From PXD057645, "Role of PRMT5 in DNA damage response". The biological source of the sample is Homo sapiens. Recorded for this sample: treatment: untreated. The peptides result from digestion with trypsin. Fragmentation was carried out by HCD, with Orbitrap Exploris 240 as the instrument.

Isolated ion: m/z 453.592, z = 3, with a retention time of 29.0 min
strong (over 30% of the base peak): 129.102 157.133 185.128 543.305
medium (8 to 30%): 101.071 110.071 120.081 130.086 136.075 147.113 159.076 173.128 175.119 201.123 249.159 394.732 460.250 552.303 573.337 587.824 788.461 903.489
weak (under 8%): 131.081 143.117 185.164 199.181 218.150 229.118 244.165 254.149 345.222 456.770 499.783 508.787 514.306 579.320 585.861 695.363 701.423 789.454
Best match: ALASIDSKLNQAK
Probability: 99%
PTMs: none
Elemental formula: C58H103N17O20
Bonds covered: 10 of 12
Precursor neutral mass: 1357.754 Da
Assigned peaks: {"imm. Q": 101.07, "y1-H2O": 129.10, "y1-NH3": 130.09, "internal AS-CO": 131.08, "y1": 147.11, "a2": 157.13, "internal AS": 159.08, "b2": 185.13, "y2-NH3": 201.12, "y2": 218.15, "internal ID": 229.12, "y7(2+)": 394.73, "y4": 460.25, "y9-H2O(2+)": 499.78, "y9(2+)": 508.79, "y10-H2O(2+)": 543.31, "y10(2+)": 552.30, "y5": 573.34, "y11(2+)": 587.82, "y6": 701.42, "y7": 788.46, "y8": 903.49}